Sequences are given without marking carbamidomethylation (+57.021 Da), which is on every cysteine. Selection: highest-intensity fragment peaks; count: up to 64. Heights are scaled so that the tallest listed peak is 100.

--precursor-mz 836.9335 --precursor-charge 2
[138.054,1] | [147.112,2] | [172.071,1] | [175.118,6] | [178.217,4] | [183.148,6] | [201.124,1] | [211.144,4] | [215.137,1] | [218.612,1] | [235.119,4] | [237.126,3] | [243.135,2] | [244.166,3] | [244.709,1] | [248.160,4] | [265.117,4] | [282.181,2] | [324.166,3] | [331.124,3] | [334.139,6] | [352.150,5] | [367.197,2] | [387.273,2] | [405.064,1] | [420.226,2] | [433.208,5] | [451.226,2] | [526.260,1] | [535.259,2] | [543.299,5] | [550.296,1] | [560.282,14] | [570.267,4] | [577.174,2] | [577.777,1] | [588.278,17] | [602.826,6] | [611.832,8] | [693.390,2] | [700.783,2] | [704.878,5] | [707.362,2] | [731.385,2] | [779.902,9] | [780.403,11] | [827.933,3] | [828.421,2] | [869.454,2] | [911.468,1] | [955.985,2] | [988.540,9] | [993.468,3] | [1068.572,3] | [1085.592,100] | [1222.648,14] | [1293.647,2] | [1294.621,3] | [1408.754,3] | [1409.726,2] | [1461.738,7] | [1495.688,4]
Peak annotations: {"y1": 175.118, "int. TV": 201.124, "int. EL-CO": 215.137, "int. HP": 235.119, "a2": 237.126, "int. EL": 243.135, "b2": 265.117, "int. SVH": 324.166, "b3-H2O": 334.139, "b3": 352.150, "y3": 387.273, "b4-H2O": 433.208, "y10²⁺": 543.299, "a5": 560.282, "b5-H2O": 570.267, "b5": 588.278, "y11-H2O²⁺": 602.826, "y11²⁺": 611.832, "y13²⁺": 704.878, "prec-H2O²⁺": 827.933, "prec-NH3²⁺": 828.421, "y9": 988.540, "y10-NH3": 1068.572, "y10": 1085.592, "y11": 1222.648, "y13": 1408.754}
Call: TYSVHPGTVQSELVR (99%)
Modified residues: none
Formula: C73H117N21O24
Theoretical neutral mass: 1671.8580 Da
Matched intensity: 70%
Backbone bonds with an ion: 7 of 14
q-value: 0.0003
From protein: Retinol dehydrogenase 11 (RDH11, Q8TC12)
Taxon: Homo sapiens
Measured neutral mass: 1671.852 Da
Cleavage: one end was not made by the enzyme

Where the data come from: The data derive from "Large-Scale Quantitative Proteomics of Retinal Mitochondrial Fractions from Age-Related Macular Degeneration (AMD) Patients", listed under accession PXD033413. The sample was prepared from Homo sapiens. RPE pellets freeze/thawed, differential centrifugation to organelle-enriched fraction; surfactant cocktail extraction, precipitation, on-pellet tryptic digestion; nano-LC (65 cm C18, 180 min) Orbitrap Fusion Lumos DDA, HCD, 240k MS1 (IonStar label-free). The sample: material: retinal pigment epithelium, organelle-enriched fraction; clinical group: early AMD (Minnesota Grading System stage 2). Digestion was done with trypsin. The data come from Orbitrap Fusion Lumos.